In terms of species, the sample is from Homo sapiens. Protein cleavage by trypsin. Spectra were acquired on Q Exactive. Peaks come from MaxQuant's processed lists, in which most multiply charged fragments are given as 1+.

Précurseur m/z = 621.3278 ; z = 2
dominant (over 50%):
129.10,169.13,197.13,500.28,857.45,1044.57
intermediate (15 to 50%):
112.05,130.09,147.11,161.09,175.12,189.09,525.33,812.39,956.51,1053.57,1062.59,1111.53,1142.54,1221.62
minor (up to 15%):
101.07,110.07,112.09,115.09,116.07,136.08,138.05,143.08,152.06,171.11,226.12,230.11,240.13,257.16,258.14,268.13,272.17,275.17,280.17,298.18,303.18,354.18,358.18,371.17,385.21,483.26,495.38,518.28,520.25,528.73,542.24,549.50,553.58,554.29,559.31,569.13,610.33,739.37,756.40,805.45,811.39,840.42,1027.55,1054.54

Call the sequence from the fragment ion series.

Precursor record: m/z 621.3278 | charge 2+ | neutral mass 1240.641 Da.

From the C-terminus, the y series, with water plus one proton (19.018) as its origin:
y1 147.11: +128.09 = K
y2 275.17: +128.06 = Q
y4 500.28: +225.11 = perhaps P + Q (order unknown)
y6 756.40: +256.12 = possibly Q + Q
y7 857.45: +101.05 = T
y8 956.51: +99.06 = V
y9 1053.57: +97.06 = P
Last y ion to whole peptide (MH+): 188.08 = perhaps G + M, or S + T (order unknown)

Series: b; read from: N-terminus; start: a proton (1.007):
b2 189.09: +188.08 = perhaps S + T (order unknown)
b4 385.21: +196.12 = perhaps P + V (order unknown)

From these steps alone: (188.08 Da)PVT(256.12 Da)(225.11 Da)QK.

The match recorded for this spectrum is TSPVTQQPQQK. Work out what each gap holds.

Gap 188.08 -> TS (188.080)
Gap 256.12 -> QQ (256.117)
Gap 225.11 -> PQ (225.111)
Its calculated mass is 1240.641 Da, and the precursor gives 1240.641.

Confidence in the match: 0.99
Fragment matches: 500.28 = y4, 857.45 = y7, 129.10 = y1-18, 1053.57 = y9, 147.11 = y1, 161.09 = a2, 130.09 = y1-17, 189.09 = b2, 956.51 = y8, 354.18 = int(QQP), 275.17 = y2, 268.13 = b3-18, 258.14 = a3, 298.18 = int(PVT), 483.26 = y4-17, 554.29 = int(PVTQQ), 385.21 = b4, 518.28 = y9-18^2, 280.17 = int(PVT-18), 739.37 = y6-17, 840.42 = y7-17, 257.16 = y2-18, 101.07 = immonium Q, 756.40 = y6